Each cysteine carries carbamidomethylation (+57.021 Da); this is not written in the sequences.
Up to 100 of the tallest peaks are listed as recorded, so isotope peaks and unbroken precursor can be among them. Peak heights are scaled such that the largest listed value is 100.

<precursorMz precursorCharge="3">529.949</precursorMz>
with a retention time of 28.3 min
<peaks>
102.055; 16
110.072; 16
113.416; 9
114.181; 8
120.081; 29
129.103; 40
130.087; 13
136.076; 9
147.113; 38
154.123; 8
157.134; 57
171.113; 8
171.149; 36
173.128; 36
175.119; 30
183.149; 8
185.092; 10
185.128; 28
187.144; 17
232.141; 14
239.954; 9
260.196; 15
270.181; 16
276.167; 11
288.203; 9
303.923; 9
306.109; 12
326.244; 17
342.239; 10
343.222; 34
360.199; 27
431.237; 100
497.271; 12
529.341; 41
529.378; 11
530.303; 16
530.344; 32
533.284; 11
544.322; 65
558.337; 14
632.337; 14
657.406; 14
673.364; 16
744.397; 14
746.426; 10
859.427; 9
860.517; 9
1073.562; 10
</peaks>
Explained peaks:
* 102.055 = imm(E)
* 157.134 = a2
* 175.119 = y1
* 185.128 = b2
* 232.141 = y2
* 360.199 = y3
* 431.237 = y4
* 497.271 = b5-H2O
* 544.322 = y5
* 673.364 = y6
* 744.397 = y7
* 859.427 = y8
* 1073.562 = y10
Peptide call: ALTTQLTDAELAQGR - 99%
Modifications: none
Backbone bonds with an ion: 10 of 14
Source protein: NAD-dependent malic enzyme, mitochondrial (Me2, Q99KE1)
Residues the ladder does not order: A1-L2, T3-Q5, L6-T7

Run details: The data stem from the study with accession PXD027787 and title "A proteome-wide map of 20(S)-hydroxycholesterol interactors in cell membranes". The material is from Mus musculus. Conditions of this sample: strain: NIH3T3; material: cell lysate; extract: biotinylated 20(S)-hydroxycholesterol probe pulldown. The proteins had been digested by trypsin. MS2 fragmentation method: HCD.